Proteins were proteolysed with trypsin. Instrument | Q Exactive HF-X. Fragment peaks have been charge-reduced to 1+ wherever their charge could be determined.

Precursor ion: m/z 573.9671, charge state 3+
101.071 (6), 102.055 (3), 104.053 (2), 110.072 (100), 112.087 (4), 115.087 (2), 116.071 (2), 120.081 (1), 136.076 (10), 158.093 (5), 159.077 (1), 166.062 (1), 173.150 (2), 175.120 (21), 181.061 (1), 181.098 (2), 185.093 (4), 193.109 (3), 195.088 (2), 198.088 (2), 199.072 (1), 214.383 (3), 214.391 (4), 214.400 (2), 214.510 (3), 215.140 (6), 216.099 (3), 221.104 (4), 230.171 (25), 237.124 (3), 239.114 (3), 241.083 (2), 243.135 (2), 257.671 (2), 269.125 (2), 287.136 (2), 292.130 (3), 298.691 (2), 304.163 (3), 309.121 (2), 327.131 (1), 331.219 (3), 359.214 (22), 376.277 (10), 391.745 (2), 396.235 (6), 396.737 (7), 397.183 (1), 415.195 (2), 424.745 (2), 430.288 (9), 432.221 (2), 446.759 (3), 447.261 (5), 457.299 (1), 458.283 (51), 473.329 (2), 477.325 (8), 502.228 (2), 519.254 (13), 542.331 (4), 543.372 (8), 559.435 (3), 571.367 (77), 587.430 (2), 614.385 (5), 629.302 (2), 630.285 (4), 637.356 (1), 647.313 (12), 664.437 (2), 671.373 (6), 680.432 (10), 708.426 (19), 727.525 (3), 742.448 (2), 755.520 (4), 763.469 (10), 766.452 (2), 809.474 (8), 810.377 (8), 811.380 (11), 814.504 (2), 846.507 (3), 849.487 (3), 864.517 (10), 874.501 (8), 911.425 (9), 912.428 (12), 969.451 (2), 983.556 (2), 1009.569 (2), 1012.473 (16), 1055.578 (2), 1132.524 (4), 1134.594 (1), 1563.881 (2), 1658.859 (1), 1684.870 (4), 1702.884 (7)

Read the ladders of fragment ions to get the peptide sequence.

The 3+ precursor ion, m/z 573.9671, has neutral mass 1718.879 Da.

y fragments, read from the C-terminus, starting with one water and one proton (19.018):
y1 175.120: +156.102 = R
y2 304.163: +129.043 = E
y3 432.221: +128.058 = Q
y4 519.254: +87.033 = S
y5 647.313: +128.059 = Q
y6 810.377: +163.064 = Y
y7 911.425: +101.048 = T
y8 1012.473: +101.048 = T
From the last y ion up to MH+: 707.41 = residues left unassigned

Starting from a proton (1.007), the b series reads from the N-terminus:
b1 359.214: +358.207 = E with the terminal +229.16
b2 458.283: +99.069 = V
b3 571.367: +113.084 = L/I
b4 708.426: +137.059 = H
b5 809.474: +101.048 = T

It matches (tmt)-EVLHTTYQSQER, which is 1718.879 Da by calculation. These steps cannot tell L from I.

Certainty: 99%
Peaks accounted for: 110.072 is Imm-H | 571.367 is b3 | 458.283 is b2 | 230.171 is tag ion | 359.214 is b1 | 175.120 is y1 | 708.426 is b4 | 1012.473 is y8 | 519.254 is y4 | 647.313 is y5 | 680.432 is a4 | 136.076 is Imm-Y | 911.425 is y7 | 430.288 is a2 | 543.372 is a3 | 810.377 is y6 | 809.474 is b5 | 396.235 is b5-H2O^2 | 101.071 is Imm-Q | 158.093 is y1-NH3 | 630.285 is y5-NH3 | 221.104 is internal HT-H2O | 112.087 is Imm-R-NH3 | 331.219 is a1 | 216.099 is internal QS | 102.055 is Imm-E | 292.130 is internal YQ | 239.114 is internal HT | 304.163 is y2 | 446.759 is b6-H2O^2 | 432.221 is y3 | 287.136 is y2-NH3 | 1055.578 is b7-H2O | 629.302 is y5-H2O | 415.195 is y3-NH3 | 198.088 is internal QS-H2O | 502.228 is y4-NH3